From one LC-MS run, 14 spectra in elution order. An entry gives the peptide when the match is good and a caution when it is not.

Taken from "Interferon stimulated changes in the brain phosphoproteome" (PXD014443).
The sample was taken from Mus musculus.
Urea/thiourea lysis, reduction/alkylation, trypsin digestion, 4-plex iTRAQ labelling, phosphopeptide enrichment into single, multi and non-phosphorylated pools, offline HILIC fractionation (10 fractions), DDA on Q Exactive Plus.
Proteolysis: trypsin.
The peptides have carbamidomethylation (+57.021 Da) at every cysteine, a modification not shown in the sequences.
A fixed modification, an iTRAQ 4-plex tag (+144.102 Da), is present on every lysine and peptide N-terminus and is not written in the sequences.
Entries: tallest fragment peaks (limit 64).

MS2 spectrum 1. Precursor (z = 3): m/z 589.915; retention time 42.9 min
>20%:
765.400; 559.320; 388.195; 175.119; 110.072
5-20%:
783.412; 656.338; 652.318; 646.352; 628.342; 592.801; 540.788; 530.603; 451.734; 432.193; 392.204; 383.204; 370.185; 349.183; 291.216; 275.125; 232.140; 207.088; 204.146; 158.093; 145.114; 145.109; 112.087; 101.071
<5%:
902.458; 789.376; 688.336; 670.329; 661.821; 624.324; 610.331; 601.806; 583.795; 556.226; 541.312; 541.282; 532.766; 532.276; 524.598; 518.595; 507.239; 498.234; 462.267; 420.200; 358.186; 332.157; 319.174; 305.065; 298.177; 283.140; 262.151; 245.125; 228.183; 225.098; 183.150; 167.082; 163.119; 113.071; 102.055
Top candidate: SSS(ph)PGQHHS(ph)PLSSR (secure, 98%)
What each peak is:
imm(Q) 101.071
imm(H) 110.072
imm(R-NH3) 112.087
cleaved tag 145.109
y1-NH3 158.093
y1 175.119
a1 204.146
b1 232.140
y2-NH3 245.125
y2 262.151
internal HH 275.125
internal PGQ 283.140
internal PLS 298.177
internal HS(ph) 305.065
b2 319.174
y3-NH3 332.157
y3 349.183
y7-H3PO4^2+ 383.204
b3-H3PO4 388.195
internal PGQH 420.200
y7^2+ 432.193
y8-H3PO4^2+ 451.734
y4 462.267
y5-H2O 541.312
b9-H3PO4^2+ 556.226
y5 559.320
y11-H3PO4^2+ 592.801
y6-H3PO4 628.342
b6-H3PO4 670.329
y7-H3PO4 765.400
y8-H3PO4 902.458

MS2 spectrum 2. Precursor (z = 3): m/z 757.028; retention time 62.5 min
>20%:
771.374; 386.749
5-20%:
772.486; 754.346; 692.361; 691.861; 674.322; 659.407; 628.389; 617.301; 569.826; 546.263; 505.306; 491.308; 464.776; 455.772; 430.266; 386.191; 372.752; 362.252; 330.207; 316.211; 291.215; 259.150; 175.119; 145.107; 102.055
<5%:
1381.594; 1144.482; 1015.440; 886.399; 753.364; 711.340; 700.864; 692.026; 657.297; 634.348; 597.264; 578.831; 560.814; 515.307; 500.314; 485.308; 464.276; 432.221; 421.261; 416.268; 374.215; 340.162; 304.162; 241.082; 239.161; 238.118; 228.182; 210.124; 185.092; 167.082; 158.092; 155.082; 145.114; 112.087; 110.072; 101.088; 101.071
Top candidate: NQKLSS(ph)VEEDPGANQER (uncertain, 60%) / NQKLS(ph)SVEEDPGANQER (outside chance, 35%)
The fragments leave the site open.
What each peak is (best match):
imm(Q) 101.071
imm(E) 102.055
imm(R-NH3) 112.087
cleaved tag 145.107
internal PG 155.082
y1-NH3 158.092
y1 175.119
b1 259.150
y2 304.162
b3^2+ 330.207
internal PGAN 340.162
y7^2+ 386.191
b4^2+ 386.749
b5-H2O^2+ 421.261
b5^2+ 430.266
y3 432.221
b6-H3PO4^2+ 464.776
y4 546.263
b8-H3PO4^2+ 578.831
internal PGANQE 597.264
y5 617.301
y6-NH3 657.297
b3 659.407
y6 674.322
b10-H3PO4^2+ 700.864
y7-H2O 753.364
y7-NH3 754.346
y7 771.374
b4 772.486
y8 886.399
y9 1015.440
y10 1144.482

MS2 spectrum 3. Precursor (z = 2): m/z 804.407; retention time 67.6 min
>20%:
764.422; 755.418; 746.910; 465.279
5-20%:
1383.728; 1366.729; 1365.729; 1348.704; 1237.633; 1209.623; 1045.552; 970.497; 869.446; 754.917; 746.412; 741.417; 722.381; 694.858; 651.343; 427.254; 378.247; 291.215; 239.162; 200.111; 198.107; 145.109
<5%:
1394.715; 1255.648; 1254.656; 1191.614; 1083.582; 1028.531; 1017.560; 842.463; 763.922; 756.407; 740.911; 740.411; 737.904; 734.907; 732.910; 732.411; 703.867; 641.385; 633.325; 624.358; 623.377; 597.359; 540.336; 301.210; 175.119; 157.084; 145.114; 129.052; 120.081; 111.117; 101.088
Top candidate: RGS(ph)LTFAGESSK (secure, 99%)
What each peak is:
imm(F) 120.081
cleaved tag 145.109
y1 291.215
b1 301.210
y2 378.247
b3-H3PO4 427.254
y3 465.279
b4-H3PO4 540.336
b5-H3PO4 641.385
y5 651.343
y6 722.381
precursor-H3PO4^2+ 755.418
y7 869.446
y8 970.497
b9-H3PO4 1045.552
y9 1083.582
y11-H3PO4 1209.623

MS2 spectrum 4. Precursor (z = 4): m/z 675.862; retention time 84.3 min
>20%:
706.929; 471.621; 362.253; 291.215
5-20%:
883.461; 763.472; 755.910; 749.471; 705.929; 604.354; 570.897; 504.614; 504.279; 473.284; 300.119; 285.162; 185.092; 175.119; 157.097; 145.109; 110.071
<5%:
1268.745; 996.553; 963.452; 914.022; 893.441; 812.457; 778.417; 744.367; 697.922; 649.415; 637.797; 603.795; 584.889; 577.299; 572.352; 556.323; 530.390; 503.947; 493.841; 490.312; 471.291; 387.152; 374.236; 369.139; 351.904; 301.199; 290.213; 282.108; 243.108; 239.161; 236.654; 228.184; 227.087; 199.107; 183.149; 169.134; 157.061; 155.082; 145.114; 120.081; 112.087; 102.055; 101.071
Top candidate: KLPSKS(ph)LEDIPSDSSNQAK (probable, 85%) / KLPS(ph)KSLEDIPSDSSNQAK (outside chance, 10%)
The fragments leave the site open.
What each peak is (best match):
imm(Q) 101.071
imm(E) 102.055
cleaved tag 145.109
internal PS-CO 157.097
internal PS 185.092
internal NQ 243.108
internal PSD-H2O 282.108
y1 291.215
internal PSD 300.119
y2 362.253
internal PSDS 387.152
y3-NH3 473.284
y3 490.312
b5^2+ 493.841
b9^3+ 504.279
b9^3+ isotope 504.614
b2 530.390
b7-H3PO4^2+ 584.889
y4 604.354
b8-H3PO4^2+ 649.415
b9-H3PO4^2+ 706.929
b9^2+ 755.910
b10-H3PO4^2+ 763.472
y6 778.417
b10^2+ 812.457
y7 893.441
y8-NH3 963.452

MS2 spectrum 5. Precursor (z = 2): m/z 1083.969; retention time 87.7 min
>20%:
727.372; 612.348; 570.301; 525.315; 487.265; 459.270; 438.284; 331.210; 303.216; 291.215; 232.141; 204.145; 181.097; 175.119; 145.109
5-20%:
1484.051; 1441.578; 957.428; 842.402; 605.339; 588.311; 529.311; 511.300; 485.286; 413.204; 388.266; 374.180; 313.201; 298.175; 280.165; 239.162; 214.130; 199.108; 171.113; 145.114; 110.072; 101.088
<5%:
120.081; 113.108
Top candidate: SVPTVDS(ph)GNEDDDSSFK (probable, 90%) / SVPT(ph)VDSGNEDDDSSFK (outside chance, 5%)
The fragments leave the site open.
What each peak is (best match):
imm(F) 120.081
cleaved tag 145.109
internal PT-CO 171.113
internal PT-H2O 181.097
internal PT 199.108
a1 204.145
b1 232.141
internal VPT-H2O 280.165
y1 291.215
internal VPT 298.175
a2 303.216
b2-H2O 313.201
b2 331.210
internal PTVD 413.204
y2 438.284
b4-H2O 511.300
y3 525.315
b4 529.311
y4 612.348
y5 727.372
y6 842.402
y7 957.428
y12-H3PO4 1441.578

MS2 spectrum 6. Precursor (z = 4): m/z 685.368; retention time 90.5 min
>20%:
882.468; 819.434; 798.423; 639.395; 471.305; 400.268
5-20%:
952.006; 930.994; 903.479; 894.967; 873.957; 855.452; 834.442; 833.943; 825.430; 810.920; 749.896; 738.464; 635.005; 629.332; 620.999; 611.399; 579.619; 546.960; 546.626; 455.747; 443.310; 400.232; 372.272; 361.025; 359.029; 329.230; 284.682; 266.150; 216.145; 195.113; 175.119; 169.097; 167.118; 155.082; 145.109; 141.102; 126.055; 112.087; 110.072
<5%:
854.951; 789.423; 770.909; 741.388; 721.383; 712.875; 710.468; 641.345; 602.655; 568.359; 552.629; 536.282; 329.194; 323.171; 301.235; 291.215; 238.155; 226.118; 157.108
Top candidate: ALAAPAVPPAPGPPGPRS(ph)PQREPQR (secure, 99%)
What each peak is:
imm(R-NH3) 112.087
internal AP-CO 141.102
cleaved tag 145.109
internal PG 155.082
y1-H2O 157.108
internal PP-CO 167.118
internal AP 169.097
y1 175.119
internal PP 195.113
b1 216.145
internal PQ 226.118
internal PPA 266.150
a2 301.235
internal PAPG 323.171
b2 329.230
a3 372.272
y3 400.232
b3 400.268
a4 443.310
y7^2+ 455.747
b4 471.305
b5 568.359
a6 611.399
b6 639.395
a7 710.468
b7 738.464
y14-H3PO4^2+ 770.909
y15-H3PO4^2+ 819.434
y16-H3PO4^2+ 854.951
b24^3+ 855.452
y17-H3PO4^2+ 903.479
y18-H3PO4^2+ 952.006

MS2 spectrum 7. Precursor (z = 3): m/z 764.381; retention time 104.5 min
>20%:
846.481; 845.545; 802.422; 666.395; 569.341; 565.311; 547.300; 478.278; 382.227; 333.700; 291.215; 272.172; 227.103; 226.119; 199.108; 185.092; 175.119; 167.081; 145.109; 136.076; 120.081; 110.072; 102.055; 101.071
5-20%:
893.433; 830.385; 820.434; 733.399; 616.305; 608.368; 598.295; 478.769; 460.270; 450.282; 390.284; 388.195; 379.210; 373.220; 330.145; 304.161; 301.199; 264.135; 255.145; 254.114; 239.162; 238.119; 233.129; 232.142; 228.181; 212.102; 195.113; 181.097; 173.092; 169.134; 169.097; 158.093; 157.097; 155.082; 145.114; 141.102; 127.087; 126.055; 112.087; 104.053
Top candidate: FSVSPASPSSQQT(ph)PPPVTPR (probable, 95%)
What each peak is:
imm(Q) 101.071
imm(R-NH3) 112.087
imm(F) 120.081
cleaved tag 145.109
y1-NH3 158.093
y1 175.119
y2-NH3 255.145
y2 272.172
y6^2+ 333.700
y3 373.220
b2 379.210
y7^2+ 382.227
a3 450.282
b3-H2O 460.270
b3 478.278
b4-H2O 547.300
b4 565.311
y5 569.341
y6 666.395
b6 733.399
b7-H2O 802.422
b7 820.434
y8-H3PO4 846.481

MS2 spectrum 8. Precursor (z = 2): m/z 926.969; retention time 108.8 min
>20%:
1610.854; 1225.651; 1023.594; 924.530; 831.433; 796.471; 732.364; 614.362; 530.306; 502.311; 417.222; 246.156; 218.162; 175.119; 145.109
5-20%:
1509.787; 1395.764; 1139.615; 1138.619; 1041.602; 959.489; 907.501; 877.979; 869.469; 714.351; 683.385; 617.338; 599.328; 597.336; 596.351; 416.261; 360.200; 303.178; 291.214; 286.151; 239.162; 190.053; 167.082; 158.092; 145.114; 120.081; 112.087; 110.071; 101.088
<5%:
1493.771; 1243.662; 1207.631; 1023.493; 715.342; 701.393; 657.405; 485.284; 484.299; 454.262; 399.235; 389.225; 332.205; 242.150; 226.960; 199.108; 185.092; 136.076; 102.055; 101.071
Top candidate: TNGISDVQIS(ph)PTLQR (secure, 99%)
What each peak is:
imm(Q) 101.071
imm(R-NH3) 112.087
cleaved tag 145.109
y1-NH3 158.092
y1 175.119
internal PT 199.108
a1 218.162
internal QI 242.150
b1 246.156
y2-NH3 286.151
y2 303.178
a2 332.205
b2 360.200
a3 389.225
y3-NH3 399.235
y3 416.261
b3 417.222
a4 502.311
b4 530.306
y5-H2O 596.351
y5-NH3 597.336
b5-H2O 599.328
y5 614.362
b5 617.338
y6-H3PO4 683.385
b6-H2O 714.351
b6-NH3 715.342
b6 732.364
y7-H3PO4 796.471
b7 831.433
precursor-H3PO4^2+ 877.979
y8-H3PO4 924.530
b8 959.489
y9-H3PO4 1023.594
y10-H3PO4 1138.619
y10-H3PO4 isotope 1139.615
y11-H3PO4 1225.651
y13-H3PO4 1395.764

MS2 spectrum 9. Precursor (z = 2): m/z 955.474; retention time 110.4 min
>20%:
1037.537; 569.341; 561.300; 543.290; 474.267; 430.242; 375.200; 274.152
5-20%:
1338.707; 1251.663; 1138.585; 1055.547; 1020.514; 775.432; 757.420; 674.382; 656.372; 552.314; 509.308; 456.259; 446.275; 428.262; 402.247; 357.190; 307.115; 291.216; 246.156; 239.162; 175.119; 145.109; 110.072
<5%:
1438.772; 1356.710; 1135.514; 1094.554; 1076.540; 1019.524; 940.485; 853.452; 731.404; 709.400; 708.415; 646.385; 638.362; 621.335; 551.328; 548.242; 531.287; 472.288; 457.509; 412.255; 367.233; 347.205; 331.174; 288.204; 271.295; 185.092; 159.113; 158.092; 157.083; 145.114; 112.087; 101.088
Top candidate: ETVSLTPSGSAS(ph)PPSLR (secure, 99%)
What each peak is:
imm(R-NH3) 112.087
cleaved tag 145.109
y1-NH3 158.092
y1 175.119
internal PS 185.092
a1 246.156
b1 274.152
y2 288.204
a2 347.205
b2-H2O 357.190
b2 375.200
a3 446.275
b3-H2O 456.259
y4 472.288
b3 474.267
b4-H2O 543.290
y5-H2O 551.328
y5-NH3 552.314
b4 561.300
y5 569.341
y6-H3PO4 638.362
a5 646.385
b5-H2O 656.372
b5 674.382
y7-H3PO4 709.400
b6-H2O 757.420
b6 775.432
y9-H3PO4 853.452
y10-H3PO4 940.485
y11-H3PO4 1037.537
y11 1135.514
y12-H3PO4 1138.585
y13-H3PO4 1251.663
y14-H3PO4 1338.707

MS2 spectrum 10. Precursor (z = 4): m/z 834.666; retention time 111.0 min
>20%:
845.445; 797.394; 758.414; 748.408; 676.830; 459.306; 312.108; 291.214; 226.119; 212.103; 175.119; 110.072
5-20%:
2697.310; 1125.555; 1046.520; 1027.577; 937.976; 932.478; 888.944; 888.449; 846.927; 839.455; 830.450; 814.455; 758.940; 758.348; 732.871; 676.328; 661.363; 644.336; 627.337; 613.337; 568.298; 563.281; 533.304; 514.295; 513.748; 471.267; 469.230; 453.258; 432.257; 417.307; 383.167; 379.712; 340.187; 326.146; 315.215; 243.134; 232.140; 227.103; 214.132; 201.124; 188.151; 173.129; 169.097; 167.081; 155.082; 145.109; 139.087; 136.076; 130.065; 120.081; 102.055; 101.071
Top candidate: S(ph)PGSNSKVPEIEVTVEGPNNSSPQTSAVR (favoured, 80%) / SPGS(ph)NSKVPEIEVTVEGPNNSSPQTSAVR (outside chance, 10%) / SPGSNS(ph)KVPEIEVTVEGPNNSSPQTSAVR (outside chance, 5%)
The fragments leave the site open.
What each peak is (best match):
imm(Q) 101.071
imm(E) 102.055
cleaved tag 145.109
internal PG 155.082
internal VT-CO 173.129
y1 175.119
internal VT 201.124
internal PN 212.103
internal PQ 226.119
internal PE 227.103
internal EI 243.134
b1 312.108
internal PNN 326.146
internal PEI 340.187
y7^2+ 379.712
internal GPNN 383.167
y4 432.257
internal SKV 459.306
internal PEIE 469.230
b7^2+ 513.748
b8-H3PO4^2+ 514.295
y5 533.304
b8^2+ 563.281
internal PEIEV 568.298
b10-H3PO4^2+ 627.337
y6-NH3 644.336
y6 661.363
b10^2+ 676.328
b10^2+ isotope 676.830
b11^2+ 732.871
b12-H3PO4^2+ 748.408
y7 758.414
b12^2+ 797.394
y8 845.445
b13^2+ 846.927
b14-H2O^2+ 888.449
b14-NH3^2+ 888.944
y9 932.478
b15-H2O^2+ 937.976
b8-H3PO4 1027.577
y10 1046.520
b8 1125.555

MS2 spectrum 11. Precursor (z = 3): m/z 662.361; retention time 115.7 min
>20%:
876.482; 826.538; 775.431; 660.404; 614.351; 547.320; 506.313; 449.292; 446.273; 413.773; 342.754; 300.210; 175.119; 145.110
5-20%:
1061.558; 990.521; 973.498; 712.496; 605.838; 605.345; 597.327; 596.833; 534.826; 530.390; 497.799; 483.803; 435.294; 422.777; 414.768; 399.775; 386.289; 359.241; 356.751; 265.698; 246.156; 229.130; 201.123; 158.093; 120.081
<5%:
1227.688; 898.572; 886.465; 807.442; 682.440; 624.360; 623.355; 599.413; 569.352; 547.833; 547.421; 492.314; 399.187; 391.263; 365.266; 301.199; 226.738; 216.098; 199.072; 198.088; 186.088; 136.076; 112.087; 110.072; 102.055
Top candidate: LKS(ph)LNANTDITSLAR (secure, 99%)
What each peak is:
imm(R-NH3) 112.087
cleaved tag 145.110
y1-NH3 158.093
y1 175.119
internal NA 186.088
internal NT-H2O 198.088
internal SL 201.123
internal NT 216.098
y2-NH3 229.130
y2 246.156
b2^2+ 265.698
b3-H3PO4^2+ 300.210
b4-H3PO4^2+ 356.751
y3 359.241
b5-H3PO4^2+ 413.773
y4 446.273
b6-H3PO4^2+ 449.292
b7-H3PO4^2+ 506.313
b2 530.390
y5 547.320
b3-H3PO4 599.413
b9-H3PO4^2+ 614.351
y6 660.404
b4-H3PO4 712.496
y7 775.431
b5-H3PO4 826.538
y8 876.482
y9-NH3 973.498
y9 990.521
y10 1061.558
b9-H3PO4 1227.688

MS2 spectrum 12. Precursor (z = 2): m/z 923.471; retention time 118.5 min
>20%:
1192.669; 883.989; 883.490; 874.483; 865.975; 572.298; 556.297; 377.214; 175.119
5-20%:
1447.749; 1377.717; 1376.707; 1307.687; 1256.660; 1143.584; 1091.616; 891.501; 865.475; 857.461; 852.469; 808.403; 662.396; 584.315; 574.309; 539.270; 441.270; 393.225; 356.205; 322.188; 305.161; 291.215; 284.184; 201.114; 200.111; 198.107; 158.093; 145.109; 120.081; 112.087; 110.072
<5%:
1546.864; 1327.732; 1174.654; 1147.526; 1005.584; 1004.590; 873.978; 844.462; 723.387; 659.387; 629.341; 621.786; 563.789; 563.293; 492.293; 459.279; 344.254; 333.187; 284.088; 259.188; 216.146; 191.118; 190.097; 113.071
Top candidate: RAS(ph)DTSLTQGIVAFR (secure, 98%)
What each peak is:
imm(R-NH3) 112.087
imm(F) 120.081
cleaved tag 145.109
y1-NH3 158.093
y1 175.119
y2-NH3 305.161
y2 322.188
a2 344.254
y3 393.225
b3-H3PO4 441.270
y4 492.293
b4-H3PO4 556.297
b10-H3PO4^2+ 572.298
y6 662.396
b7-H3PO4 857.461
precursor-H3PO4^2+ 874.483
y8 891.501
y9 1004.590
y10 1091.616
b10-H3PO4 1143.584
y11-H2O 1174.654
y11 1192.669
y12 1307.687
y13-H3PO4 1376.707
y13-H3PO4 isotope 1377.717
y14-H3PO4 1447.749

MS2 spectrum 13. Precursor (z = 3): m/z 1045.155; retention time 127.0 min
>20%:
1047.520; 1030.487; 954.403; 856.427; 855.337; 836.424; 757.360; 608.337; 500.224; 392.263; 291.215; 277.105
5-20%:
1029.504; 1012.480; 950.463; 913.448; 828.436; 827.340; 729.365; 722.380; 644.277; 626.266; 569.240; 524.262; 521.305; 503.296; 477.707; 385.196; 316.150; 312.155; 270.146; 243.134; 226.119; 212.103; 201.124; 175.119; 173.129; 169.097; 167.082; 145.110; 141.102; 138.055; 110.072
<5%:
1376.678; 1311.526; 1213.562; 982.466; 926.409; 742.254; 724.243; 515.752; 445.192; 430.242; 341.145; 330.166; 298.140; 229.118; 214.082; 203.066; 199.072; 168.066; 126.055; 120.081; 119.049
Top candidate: NGS(ph)DSGLVGSGSSISDLESLPNNNSETK (probable, 95%)
What each peak is:
cleaved tag 145.110
internal SI-CO 173.129
internal SI 201.124
internal DS 203.066
internal PN 212.103
internal DL 229.118
internal LE 243.134
y1 291.215
internal ISD-H2O 298.140
internal LES-H2O 312.155
internal ISD 316.150
internal LES 330.166
b3-H3PO4 385.196
y2 392.263
internal SDLE 445.192
b4-H3PO4 500.224
y3-H2O 503.296
y8-NH3^2+ 515.752
y3 521.305
y8^2+ 524.262
y4 608.337
b6-H3PO4 644.277
y5 722.380
b6-H2O 724.243
b6 742.254
b7-H3PO4 757.360
a7 827.340
y6 836.424
b7 855.337
b8-H3PO4 856.427
b9-H3PO4 913.448
a8 926.409
y7 950.463
b8 954.403
y8-H2O 1029.504
y8-NH3 1030.487
y8 1047.520
b13-H2O 1311.526
y11 1376.678

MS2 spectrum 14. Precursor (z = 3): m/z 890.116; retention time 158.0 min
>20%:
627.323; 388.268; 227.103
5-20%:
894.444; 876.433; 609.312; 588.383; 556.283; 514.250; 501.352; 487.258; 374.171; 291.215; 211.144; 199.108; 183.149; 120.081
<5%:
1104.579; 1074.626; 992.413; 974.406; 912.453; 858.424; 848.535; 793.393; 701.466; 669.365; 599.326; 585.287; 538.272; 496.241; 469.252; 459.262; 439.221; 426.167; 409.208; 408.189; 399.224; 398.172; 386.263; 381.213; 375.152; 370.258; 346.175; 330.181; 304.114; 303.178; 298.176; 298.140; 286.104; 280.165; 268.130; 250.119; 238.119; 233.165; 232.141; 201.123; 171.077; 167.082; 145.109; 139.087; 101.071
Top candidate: SAPSS(ph)APSTPLSTDAPEFLSIPK (uncertain, 60%) / SAPSSAPST(ph)PLSTDAPEFLSIPK (outside chance, 20%) / SAPSSAPS(ph)TPLSTDAPEFLSIPK (outside chance, 10%)
The fragments leave the site open.
What each peak is (best match):
imm(F) 120.081
cleaved tag 145.109
internal PL-CO 183.149
internal TP 199.108
internal LS 201.123
internal PL 211.144
internal PE 227.103
b1 232.141
internal PLS-H2O 280.165
internal STD-H2O 286.104
y1 291.215
internal APE 298.140
internal PLS 298.176
b2 303.178
internal STD 304.114
y2-H2O 370.258
internal PEF 374.171
internal STDA 375.152
y2 388.268
internal STPL 399.224
b4-H2O 469.252
b4 487.258
y3 501.352
internal PLSTD 514.250
b5-H3PO4 556.283
internal PLSTDA 585.287
y4 588.383
b6-H3PO4 627.323
y5 701.466
y6 848.535
b9-H3PO4 912.453
b9-H2O 992.413
y8 1074.626